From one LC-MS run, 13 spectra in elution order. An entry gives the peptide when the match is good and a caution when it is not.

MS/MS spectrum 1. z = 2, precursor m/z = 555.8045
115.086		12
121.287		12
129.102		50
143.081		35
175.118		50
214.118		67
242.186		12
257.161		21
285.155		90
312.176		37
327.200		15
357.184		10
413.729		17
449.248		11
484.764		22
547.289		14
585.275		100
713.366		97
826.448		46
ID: unassigned

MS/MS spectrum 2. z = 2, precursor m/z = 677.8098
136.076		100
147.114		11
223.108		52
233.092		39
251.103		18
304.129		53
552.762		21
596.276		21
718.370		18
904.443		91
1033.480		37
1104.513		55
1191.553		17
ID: YSAEGENED[Methyl]AKK (55%) or YSAEGENE[Methyl]DAKK (20%) or YSAEGENEDAK[Methyl]K (10%)
Fragment ions (first sequence):
136.076		100 Y immonium
147.114		11 y1
223.108		52 a2
233.092		39 b2-H2O
251.103		18 b2
304.129		53 b3-H2O
552.762		21 y10^2+
596.276		21 y11^2+
718.370		18 y6
904.443		91 y8
1033.480		37 y9
1104.513		55 y10
1191.553		17 y11

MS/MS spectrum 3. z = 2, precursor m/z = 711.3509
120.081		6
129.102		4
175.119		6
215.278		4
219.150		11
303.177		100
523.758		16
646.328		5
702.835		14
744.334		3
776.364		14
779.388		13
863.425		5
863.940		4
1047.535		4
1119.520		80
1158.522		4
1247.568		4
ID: none found

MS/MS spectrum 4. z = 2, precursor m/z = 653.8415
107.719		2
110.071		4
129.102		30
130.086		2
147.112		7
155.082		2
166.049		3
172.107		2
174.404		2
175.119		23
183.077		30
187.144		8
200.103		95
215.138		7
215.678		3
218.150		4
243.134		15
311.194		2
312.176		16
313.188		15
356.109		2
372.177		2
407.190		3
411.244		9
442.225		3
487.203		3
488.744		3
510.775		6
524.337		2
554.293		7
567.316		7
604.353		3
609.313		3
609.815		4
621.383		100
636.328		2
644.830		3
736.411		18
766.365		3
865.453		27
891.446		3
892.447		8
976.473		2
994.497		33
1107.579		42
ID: no reliable match

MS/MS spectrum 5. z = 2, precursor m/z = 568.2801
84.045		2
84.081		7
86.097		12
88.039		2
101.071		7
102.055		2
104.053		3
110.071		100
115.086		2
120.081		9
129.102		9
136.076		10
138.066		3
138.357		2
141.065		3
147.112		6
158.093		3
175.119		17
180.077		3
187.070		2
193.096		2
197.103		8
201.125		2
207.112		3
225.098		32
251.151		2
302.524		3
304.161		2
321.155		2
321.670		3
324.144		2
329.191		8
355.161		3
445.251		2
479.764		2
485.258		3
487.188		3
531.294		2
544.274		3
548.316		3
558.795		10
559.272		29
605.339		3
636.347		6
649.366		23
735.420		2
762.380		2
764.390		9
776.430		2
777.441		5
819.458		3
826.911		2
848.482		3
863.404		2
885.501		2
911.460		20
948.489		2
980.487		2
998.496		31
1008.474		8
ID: no reliable match

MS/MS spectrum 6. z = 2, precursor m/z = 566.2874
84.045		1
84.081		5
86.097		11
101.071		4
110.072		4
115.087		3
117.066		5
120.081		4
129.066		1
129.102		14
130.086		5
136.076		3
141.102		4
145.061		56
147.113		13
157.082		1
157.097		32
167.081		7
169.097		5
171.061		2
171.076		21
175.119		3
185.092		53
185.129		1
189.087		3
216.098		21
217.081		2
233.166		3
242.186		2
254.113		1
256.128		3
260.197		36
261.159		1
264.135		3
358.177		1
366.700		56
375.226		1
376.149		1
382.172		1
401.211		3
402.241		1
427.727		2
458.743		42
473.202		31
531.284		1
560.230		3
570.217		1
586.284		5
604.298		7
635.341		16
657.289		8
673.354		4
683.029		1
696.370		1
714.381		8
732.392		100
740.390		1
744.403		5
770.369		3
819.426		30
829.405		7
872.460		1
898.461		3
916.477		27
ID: SGAPSPPYDLK (99%)
Fragment ions:
84.045		1 unassigned
84.081		5 K-NH3 immonium
86.097		11 L/I immonium
101.071		4 GA-CO internal
110.072		4 unassigned
115.087		3 unassigned
117.066		5 a2
120.081		4 unassigned
129.066		1 GA internal
129.102		14 y1-H2O
130.086		5 y1-NH3
136.076		3 Y immonium
141.102		4 AP-CO internal
145.061		56 b2
147.113		13 y1
157.082		1 unassigned
157.097		32 PS-CO internal
167.081		7 PS-H2O internal
169.097		5 AP internal
171.061		2 unassigned
171.076		21 unassigned
175.119		3 unassigned
185.092		53 PS internal
185.129		1 unassigned
189.087		3 unassigned
216.098		21 b3
217.081		2 unassigned
233.166		3 unassigned
242.186		2 y2-H2O
254.113		1 unassigned
256.128		3 APS internal
260.197		36 y2
261.159		1 unassigned
264.135		3 unassigned
358.177		1 PPY internal
366.700		56 y6^2+
375.226		1 y3
376.149		1 PYD internal
382.172		1 b5-H2O
401.211		3 y7-H2O^2+
402.241		1 unassigned
427.727		2 unassigned
458.743		42 y8^2+
473.202		31 PPYD internal
531.284		1 unassigned
560.230		3 unassigned
570.217		1 unassigned
586.284		5 PPYDL internal
604.298		7 unassigned
635.341		16 y5
657.289		8 PSPPYD internal
673.354		4 unassigned
683.029		1 unassigned
696.370		1 unassigned
714.381		8 y6-H2O
732.392		100 y6
740.390		1 unassigned
744.403		5 unassigned
770.369		3 unassigned
819.426		30 y7
829.405		7 unassigned
872.460		1 unassigned
898.461		3 y8-H2O
916.477		27 y8

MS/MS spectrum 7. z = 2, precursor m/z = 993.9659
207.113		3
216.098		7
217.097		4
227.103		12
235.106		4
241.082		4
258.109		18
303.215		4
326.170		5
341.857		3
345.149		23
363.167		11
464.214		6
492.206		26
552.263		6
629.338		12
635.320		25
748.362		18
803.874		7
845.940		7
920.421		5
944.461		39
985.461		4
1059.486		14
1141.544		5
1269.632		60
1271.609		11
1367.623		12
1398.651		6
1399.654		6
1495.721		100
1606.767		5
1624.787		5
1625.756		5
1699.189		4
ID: unidentified

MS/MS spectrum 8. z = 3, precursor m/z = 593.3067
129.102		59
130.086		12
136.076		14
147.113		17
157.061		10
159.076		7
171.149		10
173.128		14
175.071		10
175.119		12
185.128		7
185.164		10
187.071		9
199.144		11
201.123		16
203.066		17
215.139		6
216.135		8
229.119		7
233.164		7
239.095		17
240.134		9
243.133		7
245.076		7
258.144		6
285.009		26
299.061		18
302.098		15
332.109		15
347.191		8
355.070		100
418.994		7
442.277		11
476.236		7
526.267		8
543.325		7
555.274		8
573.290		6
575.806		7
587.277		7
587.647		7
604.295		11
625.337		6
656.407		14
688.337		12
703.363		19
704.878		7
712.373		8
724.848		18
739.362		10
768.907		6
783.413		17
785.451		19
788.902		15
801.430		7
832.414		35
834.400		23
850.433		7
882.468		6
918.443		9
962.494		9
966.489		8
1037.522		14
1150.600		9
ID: LSKDEIEKMVQEAEK with an M+1 precursor (75%) or LSKEDIEKMVQEAEK with an M+1 precursor (20%)
Fragment ions (first sequence):
129.102		59 y1-H2O
130.086		12 y1-NH3
136.076		14 unassigned
147.113		17 y1
157.061		10 unassigned
159.076		7 unassigned
171.149		10 unassigned
173.128		14 a2
175.071		10 unassigned
175.119		12 unassigned
185.128		7 unassigned
185.164		10 unassigned
187.071		9 unassigned
199.144		11 unassigned
201.123		16 b2
203.066		17 unassigned
215.139		6 unassigned
216.135		8 unassigned
229.119		7 unassigned
233.164		7 unassigned
239.095		17 unassigned
240.134		9 unassigned
243.133		7 unassigned
245.076		7 unassigned
258.144		6 y2-H2O
285.009		26 unassigned
299.061		18 unassigned
302.098		15 unassigned
332.109		15 unassigned
347.191		8 y3
355.070		100 unassigned
418.994		7 unassigned
442.277		11 unassigned
476.236		7 y4
526.267		8 y13^3+
543.325		7 unassigned
555.274		8 b5-H2O
573.290		6 b5
575.806		7 unassigned
587.277		7 y5-NH3
587.647		7 unassigned
604.295		11 y5
625.337		6 unassigned
656.407		14 unassigned
688.337		12 unassigned
703.363		19 y6
704.878		7 unassigned
712.373		8 unassigned
724.848		18 y12^2+
739.362		10 unassigned
768.907		6 unassigned
783.413		17 unassigned
785.451		19 unassigned
788.902		15 y13^2+
801.430		7 unassigned
832.414		35 y14^2+
834.400		23 y7
850.433		7 unassigned
882.468		6 unassigned
918.443		9 unassigned
962.494		9 y8
966.489		8 unassigned
1037.522		14 unassigned
1150.600		9 unassigned

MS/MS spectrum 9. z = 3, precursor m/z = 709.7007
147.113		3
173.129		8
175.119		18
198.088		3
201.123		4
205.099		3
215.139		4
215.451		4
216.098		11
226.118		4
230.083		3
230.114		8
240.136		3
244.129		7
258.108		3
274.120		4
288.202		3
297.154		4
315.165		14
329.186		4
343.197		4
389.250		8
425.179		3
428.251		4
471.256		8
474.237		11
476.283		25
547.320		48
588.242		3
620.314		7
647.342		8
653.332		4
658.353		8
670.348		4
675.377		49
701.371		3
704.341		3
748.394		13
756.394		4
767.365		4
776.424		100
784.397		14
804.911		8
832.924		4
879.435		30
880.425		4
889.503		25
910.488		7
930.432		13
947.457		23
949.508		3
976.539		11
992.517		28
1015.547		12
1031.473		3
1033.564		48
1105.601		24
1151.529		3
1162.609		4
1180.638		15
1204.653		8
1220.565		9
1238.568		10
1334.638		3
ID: none found

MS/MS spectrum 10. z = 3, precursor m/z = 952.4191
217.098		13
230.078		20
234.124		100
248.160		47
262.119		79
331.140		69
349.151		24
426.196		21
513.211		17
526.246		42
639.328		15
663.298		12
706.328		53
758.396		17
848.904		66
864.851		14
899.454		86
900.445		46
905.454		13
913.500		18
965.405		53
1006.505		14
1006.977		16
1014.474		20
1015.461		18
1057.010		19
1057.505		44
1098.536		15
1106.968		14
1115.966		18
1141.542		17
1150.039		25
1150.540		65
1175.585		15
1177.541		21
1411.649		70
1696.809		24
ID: NFSYLN[Deamidated]SVSNSDDPHYDPYIYDTK (75%) or NFSYLNSVSNSDDPHYDPYIYDTK with an M+1 precursor (10%)
Fragment ions (first sequence):
217.098		13 unassigned
230.078		20 unassigned
234.124		100 a2
248.160		47 y2
262.119		79 b2
331.140		69 b3-H2O
349.151		24 b3
426.196		21 unassigned
513.211		17 DPHY internal
526.246		42 y4
639.328		15 y5
663.298		12 unassigned
706.328		53 y11^2+
758.396		17 unassigned
848.904		66 unassigned
864.851		14 unassigned
899.454		86 y7
900.445		46 unassigned
905.454		13 unassigned
913.500		18 unassigned
965.405		53 y16^2+
1006.505		14 unassigned
1006.977		16 unassigned
1014.474		20 y8
1015.461		18 unassigned
1057.010		19 unassigned
1057.505		44 unassigned
1098.536		15 unassigned
1106.968		14 y19-H2O^2+
1115.966		18 y19^2+
1141.542		17 unassigned
1150.039		25 unassigned
1150.540		65 unassigned
1175.585		15 unassigned
1177.541		21 y9
1411.649		70 y11
1696.809		24 unassigned

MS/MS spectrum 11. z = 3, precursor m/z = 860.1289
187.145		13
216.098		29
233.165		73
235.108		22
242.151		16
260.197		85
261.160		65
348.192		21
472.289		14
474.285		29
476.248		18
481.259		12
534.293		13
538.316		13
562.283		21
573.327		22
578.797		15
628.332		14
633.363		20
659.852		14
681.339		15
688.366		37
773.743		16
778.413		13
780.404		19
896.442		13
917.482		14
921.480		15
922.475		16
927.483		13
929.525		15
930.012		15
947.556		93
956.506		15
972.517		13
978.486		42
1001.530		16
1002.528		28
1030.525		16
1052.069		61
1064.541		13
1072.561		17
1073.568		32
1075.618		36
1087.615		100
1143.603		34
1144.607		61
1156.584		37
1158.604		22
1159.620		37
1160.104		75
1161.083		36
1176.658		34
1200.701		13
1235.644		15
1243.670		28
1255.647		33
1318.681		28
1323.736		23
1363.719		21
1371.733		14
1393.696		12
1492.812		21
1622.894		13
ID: FLSQPFHVAEIFTGAPGKYVD[Methyl]LK (25%) or FLSQPFHVAEIFTGAPGK[Methyl]YVDLK (10%)
Fragment ions (first sequence):
187.145		13 unassigned
216.098		29 unassigned
233.165		73 a2
235.108		22 unassigned
242.151		16 unassigned
260.197		85 y2
261.160		65 b2
348.192		21 b3
472.289		14 unassigned
474.285		29 unassigned
476.248		18 b4
481.259		12 PFHV internal
534.293		13 unassigned
538.316		13 unassigned
562.283		21 unassigned
573.327		22 y11-NH3^2+
578.797		15 b10^2+
628.332		14 unassigned
633.363		20 y5-H2O
659.852		14 unassigned
681.339		15 PFHVAE internal
688.366		37 unassigned
773.743		16 unassigned
778.413		13 unassigned
780.404		19 unassigned
896.442		13 unassigned
917.482		14 unassigned
921.480		15 y17-NH3^2+
922.475		16 unassigned
927.483		13 unassigned
929.525		15 unassigned
930.012		15 y17^2+
947.556		93 unassigned
956.506		15 b8
972.517		13 unassigned
978.486		42 unassigned
1001.530		16 unassigned
1002.528		28 unassigned
1030.525		16 unassigned
1052.069		61 y19^2+
1064.541		13 unassigned
1072.561		17 unassigned
1073.568		32 unassigned
1075.618		36 unassigned
1087.615		100 unassigned
1143.603		34 unassigned
1144.607		61 unassigned
1156.584		37 b10
1158.604		22 unassigned
1159.620		37 y21^2+
1160.104		75 b21^2+
1161.083		36 unassigned
1176.658		34 unassigned
1200.701		13 unassigned
1235.644		15 unassigned
1243.670		28 unassigned
1255.647		33 unassigned
1318.681		28 unassigned
1323.736		23 unassigned
1363.719		21 unassigned
1371.733		14 unassigned
1393.696		12 unassigned
1492.812		21 unassigned
1622.894		13 y15

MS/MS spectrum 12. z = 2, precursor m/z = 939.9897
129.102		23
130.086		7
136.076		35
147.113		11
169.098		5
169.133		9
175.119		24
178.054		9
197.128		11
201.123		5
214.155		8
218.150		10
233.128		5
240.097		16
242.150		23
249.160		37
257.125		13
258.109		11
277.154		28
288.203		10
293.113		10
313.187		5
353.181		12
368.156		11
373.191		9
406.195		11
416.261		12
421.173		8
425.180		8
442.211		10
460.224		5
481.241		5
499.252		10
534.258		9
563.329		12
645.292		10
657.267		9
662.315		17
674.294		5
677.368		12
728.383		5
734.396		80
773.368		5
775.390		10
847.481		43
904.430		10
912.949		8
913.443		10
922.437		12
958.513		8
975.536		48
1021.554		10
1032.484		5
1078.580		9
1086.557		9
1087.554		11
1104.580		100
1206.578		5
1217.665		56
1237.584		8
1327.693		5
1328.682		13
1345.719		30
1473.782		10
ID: no confident match

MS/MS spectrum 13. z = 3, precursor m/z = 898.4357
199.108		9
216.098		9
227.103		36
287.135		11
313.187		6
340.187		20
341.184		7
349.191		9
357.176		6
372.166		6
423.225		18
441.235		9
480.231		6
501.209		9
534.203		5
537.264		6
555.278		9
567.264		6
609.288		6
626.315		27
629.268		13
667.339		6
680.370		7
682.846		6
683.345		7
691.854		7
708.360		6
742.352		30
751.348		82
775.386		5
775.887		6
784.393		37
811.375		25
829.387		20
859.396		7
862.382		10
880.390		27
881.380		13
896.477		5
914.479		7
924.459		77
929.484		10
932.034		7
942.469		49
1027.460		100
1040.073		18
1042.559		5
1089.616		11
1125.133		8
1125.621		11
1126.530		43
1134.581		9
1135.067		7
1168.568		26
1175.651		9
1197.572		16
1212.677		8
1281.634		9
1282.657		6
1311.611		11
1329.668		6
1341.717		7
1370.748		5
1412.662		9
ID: unidentified

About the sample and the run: The proteins had been digested by trypsin. These spectra were measured on Q Exactive HF.